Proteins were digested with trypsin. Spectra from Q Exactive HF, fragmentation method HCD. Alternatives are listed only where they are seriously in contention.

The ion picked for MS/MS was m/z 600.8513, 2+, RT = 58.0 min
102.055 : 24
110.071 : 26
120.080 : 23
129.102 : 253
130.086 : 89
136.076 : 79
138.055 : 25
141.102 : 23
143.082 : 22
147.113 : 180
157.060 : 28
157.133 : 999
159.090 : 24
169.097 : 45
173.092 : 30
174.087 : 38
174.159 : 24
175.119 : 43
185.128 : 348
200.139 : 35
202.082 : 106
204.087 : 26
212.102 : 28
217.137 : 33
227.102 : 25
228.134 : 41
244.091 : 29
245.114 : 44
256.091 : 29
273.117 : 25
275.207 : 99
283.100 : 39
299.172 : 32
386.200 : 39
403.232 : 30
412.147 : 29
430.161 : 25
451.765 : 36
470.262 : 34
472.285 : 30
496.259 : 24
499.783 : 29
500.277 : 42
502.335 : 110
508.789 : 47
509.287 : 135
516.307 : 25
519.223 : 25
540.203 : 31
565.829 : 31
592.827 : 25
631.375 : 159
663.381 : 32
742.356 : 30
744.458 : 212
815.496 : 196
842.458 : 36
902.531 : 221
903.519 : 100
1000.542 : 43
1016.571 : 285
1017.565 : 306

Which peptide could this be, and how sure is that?
ALNSALENIKK
Estimated probability: 99%
Alternatives: -

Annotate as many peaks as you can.
147.11 is y1+ | 275.21 is y2+ | 502.34 is y4+ | 631.38 is y5+ | 744.46 is y6+ | 815.50 is y7+ | 902.53 is y8+ | 451.77 is y8++ | 1016.57 is y9+ | 508.79 is y9++ | 185.13 is b2+ | 299.17 is b3+ | 386.20 is b4+ | 129.10 is y1-H2O+ | 130.09 is y1-NH3+ | 499.78 is y9-H2O++ | 500.28 is y9-NH3++ | 157.13 is a2+ | 174.09 is internal-NS-CO | 200.14 is internal-LN-CO | 202.08 is internal-NS | 228.13 is internal-LN | 244.09 is internal-EN | 273.12 is internal-NSA | 470.26 is internal-LENI | 102.06 is immonium E

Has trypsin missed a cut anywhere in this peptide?
Uncut after K10; total 1.